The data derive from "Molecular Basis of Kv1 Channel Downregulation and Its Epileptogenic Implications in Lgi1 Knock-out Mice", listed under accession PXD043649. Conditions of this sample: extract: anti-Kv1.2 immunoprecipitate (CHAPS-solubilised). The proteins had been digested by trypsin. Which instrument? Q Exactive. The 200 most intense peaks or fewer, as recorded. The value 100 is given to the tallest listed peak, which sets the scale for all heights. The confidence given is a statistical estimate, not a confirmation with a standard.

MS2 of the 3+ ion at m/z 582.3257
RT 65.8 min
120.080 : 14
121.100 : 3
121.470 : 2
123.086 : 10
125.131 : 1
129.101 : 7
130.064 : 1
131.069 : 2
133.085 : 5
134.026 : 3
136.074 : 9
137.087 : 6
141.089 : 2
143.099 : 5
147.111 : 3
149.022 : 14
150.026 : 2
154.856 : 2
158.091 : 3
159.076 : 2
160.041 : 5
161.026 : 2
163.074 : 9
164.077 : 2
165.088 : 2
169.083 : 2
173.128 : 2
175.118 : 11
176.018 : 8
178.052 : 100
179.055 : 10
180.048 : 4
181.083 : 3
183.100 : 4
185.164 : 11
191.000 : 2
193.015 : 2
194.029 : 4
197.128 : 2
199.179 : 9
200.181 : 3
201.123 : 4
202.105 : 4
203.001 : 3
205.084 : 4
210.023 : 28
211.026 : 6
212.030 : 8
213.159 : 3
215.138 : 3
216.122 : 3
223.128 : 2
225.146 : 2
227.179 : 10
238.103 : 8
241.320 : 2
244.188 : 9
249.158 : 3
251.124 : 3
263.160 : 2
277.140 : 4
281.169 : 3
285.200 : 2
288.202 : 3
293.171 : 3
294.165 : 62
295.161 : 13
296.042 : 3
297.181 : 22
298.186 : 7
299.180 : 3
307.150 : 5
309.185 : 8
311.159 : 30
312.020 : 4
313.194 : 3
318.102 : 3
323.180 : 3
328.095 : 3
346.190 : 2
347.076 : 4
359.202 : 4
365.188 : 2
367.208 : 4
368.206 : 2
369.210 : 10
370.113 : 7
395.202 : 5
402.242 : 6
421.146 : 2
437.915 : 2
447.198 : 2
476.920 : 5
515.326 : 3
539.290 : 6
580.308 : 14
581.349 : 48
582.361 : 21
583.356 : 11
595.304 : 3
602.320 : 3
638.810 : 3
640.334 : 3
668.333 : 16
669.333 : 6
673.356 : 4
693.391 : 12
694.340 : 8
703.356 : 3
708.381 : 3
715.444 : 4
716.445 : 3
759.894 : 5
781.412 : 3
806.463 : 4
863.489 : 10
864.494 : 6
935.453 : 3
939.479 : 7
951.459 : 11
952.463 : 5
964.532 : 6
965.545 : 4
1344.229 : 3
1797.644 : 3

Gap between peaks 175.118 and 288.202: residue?
The two peaks differ by 113.084; this matches leucine or isoleucine (L/I), residue mass 113.084.

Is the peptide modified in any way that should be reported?
No modifications to list.

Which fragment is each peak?
  136.074 imm Y
  158.091 y1-NH3
  175.118 y1
  285.200 a3
  288.202 y2
  313.194 b3
  539.290 b5
  580.308 y4
  640.334 a6
  668.333 b6
  669.333 b6 iso1
  693.391 y5
  708.381 y12-NH3^2+
  781.412 b7
  806.463 y6
  863.489 y7
  864.494 y7 iso1
  939.479 b9
  964.532 y8

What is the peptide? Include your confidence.
RGVPEELTGLLEYLR
Assignment confidence: very strong, 99%